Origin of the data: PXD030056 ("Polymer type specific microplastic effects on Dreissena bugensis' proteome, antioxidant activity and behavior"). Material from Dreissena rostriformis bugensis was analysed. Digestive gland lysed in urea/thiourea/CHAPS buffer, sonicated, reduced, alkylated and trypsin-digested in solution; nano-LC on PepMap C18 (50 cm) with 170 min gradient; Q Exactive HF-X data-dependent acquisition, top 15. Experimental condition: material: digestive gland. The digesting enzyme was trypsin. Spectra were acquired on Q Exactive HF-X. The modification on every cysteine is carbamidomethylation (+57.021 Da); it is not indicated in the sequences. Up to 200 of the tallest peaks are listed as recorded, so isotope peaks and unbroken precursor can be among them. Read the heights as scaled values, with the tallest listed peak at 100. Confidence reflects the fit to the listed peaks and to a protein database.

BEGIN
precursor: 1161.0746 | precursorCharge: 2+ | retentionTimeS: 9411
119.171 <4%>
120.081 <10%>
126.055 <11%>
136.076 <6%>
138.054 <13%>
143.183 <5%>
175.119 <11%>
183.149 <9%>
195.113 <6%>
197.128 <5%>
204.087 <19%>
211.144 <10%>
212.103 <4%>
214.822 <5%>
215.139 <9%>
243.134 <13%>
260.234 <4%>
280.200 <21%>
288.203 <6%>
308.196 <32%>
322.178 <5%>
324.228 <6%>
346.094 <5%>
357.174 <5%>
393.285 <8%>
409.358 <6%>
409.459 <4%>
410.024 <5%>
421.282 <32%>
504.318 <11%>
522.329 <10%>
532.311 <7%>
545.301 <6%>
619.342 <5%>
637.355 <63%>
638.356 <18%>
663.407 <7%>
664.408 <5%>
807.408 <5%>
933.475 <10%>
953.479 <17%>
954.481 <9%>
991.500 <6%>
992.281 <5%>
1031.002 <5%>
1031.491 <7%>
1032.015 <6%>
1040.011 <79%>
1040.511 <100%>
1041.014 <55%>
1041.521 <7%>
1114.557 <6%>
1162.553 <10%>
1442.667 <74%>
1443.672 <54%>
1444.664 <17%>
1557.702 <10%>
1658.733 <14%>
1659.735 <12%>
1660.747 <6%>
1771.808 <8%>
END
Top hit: no peptide assigned
Measured neutral mass: 2320.135 Da